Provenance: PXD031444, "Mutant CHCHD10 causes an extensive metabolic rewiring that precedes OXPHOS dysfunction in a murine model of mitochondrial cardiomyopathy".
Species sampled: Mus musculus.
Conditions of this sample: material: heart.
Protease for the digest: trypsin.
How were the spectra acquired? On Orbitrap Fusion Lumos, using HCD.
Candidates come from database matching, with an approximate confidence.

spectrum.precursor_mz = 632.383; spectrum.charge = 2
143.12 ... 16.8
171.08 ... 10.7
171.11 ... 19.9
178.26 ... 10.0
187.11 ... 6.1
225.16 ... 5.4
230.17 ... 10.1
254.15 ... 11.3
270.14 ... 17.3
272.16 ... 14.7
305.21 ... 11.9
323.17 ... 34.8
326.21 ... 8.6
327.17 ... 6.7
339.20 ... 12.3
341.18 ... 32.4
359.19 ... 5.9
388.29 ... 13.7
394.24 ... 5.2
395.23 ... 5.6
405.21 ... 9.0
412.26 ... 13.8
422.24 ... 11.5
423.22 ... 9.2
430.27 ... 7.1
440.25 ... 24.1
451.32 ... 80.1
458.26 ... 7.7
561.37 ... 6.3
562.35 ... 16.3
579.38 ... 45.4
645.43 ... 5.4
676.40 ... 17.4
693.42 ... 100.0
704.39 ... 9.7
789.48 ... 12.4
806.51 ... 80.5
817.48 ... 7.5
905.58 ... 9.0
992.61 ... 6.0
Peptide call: GLTSVINQK(+304.21)
Certainty: high, 99%
Elemental formula: C49[13C]7H99N13[15N]2O17; Intensity explained: 72%; Bond coverage: 7 of 8; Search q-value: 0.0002; Protein match: L-lactate dehydrogenase B chain (Ldhb, P16125); Observed mass: 1262.751 Da; Residues whose order the peaks leave open: G1-L2
Fragment ions:
143.12  a2
171.11  b2
187.11  internal SV
254.15  b3-H2O
272.16  b3
305.21  cleaved tag
341.18  b4-H2O
359.19  b4
430.27  a5
440.25  b5-H2O
451.32  y1
458.26  b5
561.37  y2-H2O
562.35  y2-NH3
579.38  y2
676.40  y3-NH3
693.42  y3
789.48  y4-NH3
806.51  y4
905.58  y5
992.61  y6